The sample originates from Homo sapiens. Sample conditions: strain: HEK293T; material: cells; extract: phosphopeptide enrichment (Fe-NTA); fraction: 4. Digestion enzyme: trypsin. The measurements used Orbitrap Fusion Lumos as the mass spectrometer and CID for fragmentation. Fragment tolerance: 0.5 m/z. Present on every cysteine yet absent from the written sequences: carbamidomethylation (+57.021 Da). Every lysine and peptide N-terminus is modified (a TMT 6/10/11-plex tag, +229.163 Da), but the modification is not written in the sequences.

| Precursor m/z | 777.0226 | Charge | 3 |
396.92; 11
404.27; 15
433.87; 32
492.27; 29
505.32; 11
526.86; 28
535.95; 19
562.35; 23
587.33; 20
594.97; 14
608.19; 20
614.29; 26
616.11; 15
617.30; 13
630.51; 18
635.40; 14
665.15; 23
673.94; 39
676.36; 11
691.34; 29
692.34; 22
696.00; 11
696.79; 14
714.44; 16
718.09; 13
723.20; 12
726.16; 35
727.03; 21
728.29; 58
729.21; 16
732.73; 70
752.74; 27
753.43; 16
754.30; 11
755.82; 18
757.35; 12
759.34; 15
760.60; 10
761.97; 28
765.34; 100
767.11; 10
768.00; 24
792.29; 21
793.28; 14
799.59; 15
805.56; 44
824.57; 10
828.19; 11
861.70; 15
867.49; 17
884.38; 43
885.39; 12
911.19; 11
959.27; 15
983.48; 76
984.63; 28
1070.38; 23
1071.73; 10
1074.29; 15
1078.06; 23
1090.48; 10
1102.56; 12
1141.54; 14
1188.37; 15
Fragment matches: 404.27 (y3); 562.35 (b9-18^2); 587.33 (b3); 608.19 (y5); 673.94 (y12^2); 723.20 (y13^2); 792.29 (y7); 884.38 (b6); 885.39 (b6 M+1); 959.27 (y8); 983.48 (b7); 984.63 (b7 M+1); 1074.29 (y9); 1078.06 (b18^2); 1141.54 (b9); 1188.37 (y10)
Possible peptides:
#1 ELDPSLVSANDS[+79.9663]PSGM[+15.9949]QTR [high]
#2 ELDPSLVSANDSPS[+79.9663]GM[+15.9949]QTR [very low]
The doubt is over which residue is modified.
Molecular formula: C89[13C]4H155N25[15N]O39PS
Calculated monoisotopic mass: 2328.0508 Da
Error: -2.1 ppm
Bonds covered: 10 of 18
Species: Homo sapiens
Residues whose order the peaks leave open: E1-D3, P4-L6, S8-A9, P13-S14, G15-M16, Q17-T18